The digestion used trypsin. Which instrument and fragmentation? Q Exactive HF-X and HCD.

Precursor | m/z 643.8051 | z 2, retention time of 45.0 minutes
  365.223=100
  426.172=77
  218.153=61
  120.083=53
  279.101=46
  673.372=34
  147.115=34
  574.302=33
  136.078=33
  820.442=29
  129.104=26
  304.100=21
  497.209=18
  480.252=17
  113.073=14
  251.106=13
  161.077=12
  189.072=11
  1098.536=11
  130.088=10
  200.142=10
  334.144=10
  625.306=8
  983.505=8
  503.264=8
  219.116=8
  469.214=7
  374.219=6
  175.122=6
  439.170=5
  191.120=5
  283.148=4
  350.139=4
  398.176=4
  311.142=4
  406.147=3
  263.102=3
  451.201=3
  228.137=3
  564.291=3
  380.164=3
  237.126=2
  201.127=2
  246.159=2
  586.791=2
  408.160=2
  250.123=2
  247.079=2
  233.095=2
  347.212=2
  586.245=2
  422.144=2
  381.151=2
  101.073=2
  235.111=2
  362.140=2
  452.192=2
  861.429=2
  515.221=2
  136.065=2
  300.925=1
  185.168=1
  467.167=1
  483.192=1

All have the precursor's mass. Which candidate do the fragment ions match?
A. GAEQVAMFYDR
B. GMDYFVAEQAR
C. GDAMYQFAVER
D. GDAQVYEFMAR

The answer is GMDYFVAEQAR, option B. Matches (b and y ions) = 1 for A, 12 for B, 1 for C and 2 for D.

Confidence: 0.99
Peak assignments: immonium Q at 101.07; immonium F at 120.08; immonium Y at 136.08; a2 at 161.08; y1 at 175.12; b2 at 189.07; y2 at 246.16; b3 at 304.10; y3 at 374.22; int. DYF at 426.17; a4 at 439.17; b4 at 467.17; y4 at 503.26; y5 at 574.30; y6 at 673.37; y7 at 820.44; y8 at 983.51; y9 at 1098.54